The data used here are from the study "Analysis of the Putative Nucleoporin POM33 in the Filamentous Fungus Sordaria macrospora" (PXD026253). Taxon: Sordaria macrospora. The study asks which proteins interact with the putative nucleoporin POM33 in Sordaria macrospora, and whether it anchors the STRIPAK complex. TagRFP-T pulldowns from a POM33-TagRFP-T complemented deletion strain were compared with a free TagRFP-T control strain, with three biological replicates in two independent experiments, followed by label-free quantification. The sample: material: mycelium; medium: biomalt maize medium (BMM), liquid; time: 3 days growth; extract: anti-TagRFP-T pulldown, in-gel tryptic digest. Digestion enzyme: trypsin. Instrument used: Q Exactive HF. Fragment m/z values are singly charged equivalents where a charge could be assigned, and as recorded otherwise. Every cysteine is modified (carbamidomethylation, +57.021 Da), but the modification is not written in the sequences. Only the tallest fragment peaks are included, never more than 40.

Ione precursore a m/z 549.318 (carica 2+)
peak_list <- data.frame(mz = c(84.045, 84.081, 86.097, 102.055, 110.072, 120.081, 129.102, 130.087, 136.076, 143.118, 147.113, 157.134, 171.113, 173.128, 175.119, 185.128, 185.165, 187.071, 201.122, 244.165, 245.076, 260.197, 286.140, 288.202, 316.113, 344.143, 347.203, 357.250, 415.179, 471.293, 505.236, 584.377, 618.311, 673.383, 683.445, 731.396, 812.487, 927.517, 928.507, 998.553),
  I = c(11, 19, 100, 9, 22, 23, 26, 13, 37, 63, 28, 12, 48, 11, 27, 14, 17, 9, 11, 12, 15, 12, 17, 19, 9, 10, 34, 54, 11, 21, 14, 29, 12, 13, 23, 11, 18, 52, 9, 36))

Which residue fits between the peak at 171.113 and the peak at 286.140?
The gap amounts to 115.027; the matching residue is aspartate (D) at residue mass 115.027.

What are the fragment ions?
147.113 y1 | 260.197 y2 | 357.250 y3 | 471.293 y4 | 584.377 y5 | 683.445 y6 | 812.487 y7 | 927.517 y8 | 998.553 y9 | 171.113 b2 | 286.140 b3 | 415.179 b4 | 129.102 y1-18 | 130.087 y1-17 | 143.118 a2 | 187.071 int(AD) | 245.076 int(DE) | 316.113 int(ADE) | 344.143 int(DEV) | 84.045 imm. E-18 | 84.081 imm. K-17 | 86.097 imm. L/I | 102.055 imm. E

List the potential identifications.
VADEVLNPLK (strong)

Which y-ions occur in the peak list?
y1, y2, y3, y4, y5, y6, y7, y8 and y9.